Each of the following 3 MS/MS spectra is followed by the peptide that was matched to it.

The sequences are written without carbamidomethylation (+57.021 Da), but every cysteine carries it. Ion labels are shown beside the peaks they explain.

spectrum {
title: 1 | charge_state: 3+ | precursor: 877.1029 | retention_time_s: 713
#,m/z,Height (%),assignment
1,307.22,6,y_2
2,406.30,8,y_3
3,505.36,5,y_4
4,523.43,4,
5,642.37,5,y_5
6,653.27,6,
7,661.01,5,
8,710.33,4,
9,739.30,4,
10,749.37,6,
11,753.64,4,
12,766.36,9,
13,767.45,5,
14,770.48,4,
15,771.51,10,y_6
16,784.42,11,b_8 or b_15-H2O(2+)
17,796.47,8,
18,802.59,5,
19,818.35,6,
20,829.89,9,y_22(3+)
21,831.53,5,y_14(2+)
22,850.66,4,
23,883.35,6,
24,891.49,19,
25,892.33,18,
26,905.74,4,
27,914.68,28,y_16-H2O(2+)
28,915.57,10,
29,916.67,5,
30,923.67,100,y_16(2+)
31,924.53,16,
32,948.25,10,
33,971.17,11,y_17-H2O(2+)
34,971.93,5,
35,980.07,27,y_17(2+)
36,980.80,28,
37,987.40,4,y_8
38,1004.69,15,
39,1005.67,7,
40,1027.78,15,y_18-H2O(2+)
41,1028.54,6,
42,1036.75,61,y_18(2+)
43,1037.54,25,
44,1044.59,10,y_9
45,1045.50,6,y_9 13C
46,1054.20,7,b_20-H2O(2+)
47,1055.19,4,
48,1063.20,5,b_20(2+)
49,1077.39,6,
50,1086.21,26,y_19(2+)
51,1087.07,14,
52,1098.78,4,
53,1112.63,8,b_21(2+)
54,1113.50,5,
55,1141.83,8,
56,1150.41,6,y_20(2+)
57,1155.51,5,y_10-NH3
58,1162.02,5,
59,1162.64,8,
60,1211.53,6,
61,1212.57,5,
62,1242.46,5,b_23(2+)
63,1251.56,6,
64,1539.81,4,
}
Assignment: AATSQVLLPSKDVM[+15.9949]QGTDEHVVCK - high

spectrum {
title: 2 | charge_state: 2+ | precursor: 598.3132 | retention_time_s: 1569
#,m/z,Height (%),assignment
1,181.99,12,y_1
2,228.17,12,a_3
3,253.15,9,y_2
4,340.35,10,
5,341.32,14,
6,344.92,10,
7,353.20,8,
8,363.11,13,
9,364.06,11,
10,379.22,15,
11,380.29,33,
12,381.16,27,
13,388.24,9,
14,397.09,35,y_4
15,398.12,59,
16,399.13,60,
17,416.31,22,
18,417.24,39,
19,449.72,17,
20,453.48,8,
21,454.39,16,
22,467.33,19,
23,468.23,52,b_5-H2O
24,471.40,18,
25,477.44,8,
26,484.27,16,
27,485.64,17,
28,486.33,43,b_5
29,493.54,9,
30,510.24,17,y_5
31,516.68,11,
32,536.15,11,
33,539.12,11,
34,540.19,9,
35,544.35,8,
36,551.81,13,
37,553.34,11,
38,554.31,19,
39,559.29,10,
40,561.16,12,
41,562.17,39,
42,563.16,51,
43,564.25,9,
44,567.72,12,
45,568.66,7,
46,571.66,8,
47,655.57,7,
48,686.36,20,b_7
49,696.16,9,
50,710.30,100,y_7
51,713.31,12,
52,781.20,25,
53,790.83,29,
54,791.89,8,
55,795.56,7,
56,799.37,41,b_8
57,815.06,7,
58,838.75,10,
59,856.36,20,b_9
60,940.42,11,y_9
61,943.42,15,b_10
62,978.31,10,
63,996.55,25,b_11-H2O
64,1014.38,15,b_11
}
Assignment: AALTELSLGSAY - high

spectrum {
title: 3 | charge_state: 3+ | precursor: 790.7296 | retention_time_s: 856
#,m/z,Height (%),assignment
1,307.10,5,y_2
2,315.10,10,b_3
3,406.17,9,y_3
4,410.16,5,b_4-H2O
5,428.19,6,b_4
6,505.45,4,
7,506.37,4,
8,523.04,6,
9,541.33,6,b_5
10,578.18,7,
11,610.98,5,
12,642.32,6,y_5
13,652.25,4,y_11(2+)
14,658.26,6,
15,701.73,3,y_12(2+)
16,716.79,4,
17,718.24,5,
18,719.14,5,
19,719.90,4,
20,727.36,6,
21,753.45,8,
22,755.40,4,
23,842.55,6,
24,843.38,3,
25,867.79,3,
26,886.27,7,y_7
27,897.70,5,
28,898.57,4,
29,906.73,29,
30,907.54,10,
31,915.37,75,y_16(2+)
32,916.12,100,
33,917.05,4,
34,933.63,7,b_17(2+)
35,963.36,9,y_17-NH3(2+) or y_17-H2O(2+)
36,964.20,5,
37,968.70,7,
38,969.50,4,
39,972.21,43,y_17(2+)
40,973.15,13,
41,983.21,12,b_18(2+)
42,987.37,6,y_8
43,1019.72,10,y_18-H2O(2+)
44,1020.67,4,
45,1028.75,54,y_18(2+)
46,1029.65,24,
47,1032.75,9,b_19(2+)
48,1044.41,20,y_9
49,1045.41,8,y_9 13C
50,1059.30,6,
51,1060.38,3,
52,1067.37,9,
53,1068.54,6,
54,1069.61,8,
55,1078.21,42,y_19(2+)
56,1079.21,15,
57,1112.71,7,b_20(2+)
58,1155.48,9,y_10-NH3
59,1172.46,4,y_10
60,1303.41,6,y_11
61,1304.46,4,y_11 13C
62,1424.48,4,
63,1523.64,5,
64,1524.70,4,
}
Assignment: SQVLLPSKDVMQGTDEHVVCK - high

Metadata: Biological source: Homo sapiens. The study searched for new binding partners of the receptor for advanced glycation end products (RAGE) in human plasma. It used pull-down assays with the RAGE ectodomain, separated the bound proteins by SDS-PAGE, and identified excised gel bands by LC-MS/MS. Each run is one gel spot or band from a pull-down experiment. The peptides come from proteins digested with trypsin. The instrument in this experiment was LTQ Orbitrap; ions were fragmented by CID. Fragment masses are of low resolution, good to about 0.5 m/z.